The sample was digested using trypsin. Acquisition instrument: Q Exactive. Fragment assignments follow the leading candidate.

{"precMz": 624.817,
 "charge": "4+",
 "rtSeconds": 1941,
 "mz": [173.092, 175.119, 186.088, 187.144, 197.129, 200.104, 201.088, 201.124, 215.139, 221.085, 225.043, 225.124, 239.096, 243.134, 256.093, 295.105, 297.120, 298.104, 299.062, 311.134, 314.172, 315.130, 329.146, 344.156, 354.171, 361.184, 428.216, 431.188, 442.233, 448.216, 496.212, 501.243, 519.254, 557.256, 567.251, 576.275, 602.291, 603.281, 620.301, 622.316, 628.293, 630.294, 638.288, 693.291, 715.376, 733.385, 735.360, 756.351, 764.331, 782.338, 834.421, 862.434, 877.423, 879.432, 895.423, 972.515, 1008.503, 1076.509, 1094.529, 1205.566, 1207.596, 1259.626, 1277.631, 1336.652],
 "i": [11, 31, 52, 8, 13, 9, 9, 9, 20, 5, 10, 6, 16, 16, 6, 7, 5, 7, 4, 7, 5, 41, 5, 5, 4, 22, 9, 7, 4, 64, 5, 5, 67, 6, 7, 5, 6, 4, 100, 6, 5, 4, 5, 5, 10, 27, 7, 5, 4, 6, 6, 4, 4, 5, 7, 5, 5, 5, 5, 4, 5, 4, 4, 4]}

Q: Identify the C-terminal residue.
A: It is arginine (R).

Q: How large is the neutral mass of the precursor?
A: The value is 2495.239 Da, the product of (m/z − 1.00728) and 4.

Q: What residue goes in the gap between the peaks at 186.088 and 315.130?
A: The residue matching the gap of 129.042 is glutamate (E), residue mass 129.043.

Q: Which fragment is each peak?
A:
173.092: internal TA
175.119: y_1
186.088: b_2
187.144: internal LT-CO
197.129: internal LT-H2O
200.104: internal AQ
201.088: internal AE
215.139: internal LT
225.124: internal EL-H2O
243.134: internal EL
297.120: b_3-H2O
298.104: b_3-NH3
311.134: internal EAQ-H2O
314.172: internal AEL
315.130: b_3
329.146: internal EAQ
344.156: y_3-NH3
361.184: y_3
428.216: b_4
431.188: y_4-NH3
442.233: internal LEAQ
448.216: y_4
501.243: y_5-H2O
519.254: y_5
557.256: b_5
602.291: y_6-H2O
603.281: y_6-NH3
620.301: y_6
628.293: b_6
715.376: y_7-H2O
733.385: y_7
756.351: b_7
862.434: y_18-NH3^2
972.515: y_10-H2O
1259.626: y_13-H2O
1277.631: y_13

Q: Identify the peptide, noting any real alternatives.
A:
1. NAELEAQLAAAHSEASGLLTASGER (confidence 99%)

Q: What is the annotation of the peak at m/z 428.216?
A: The identity of the m/z 428.216 peak is b_4: the first 4 residues (NAEL), charge 1+.

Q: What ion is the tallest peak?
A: At m/z 620.301: y_6, corresponding to the last 6 residues (TASGER), charge 1+.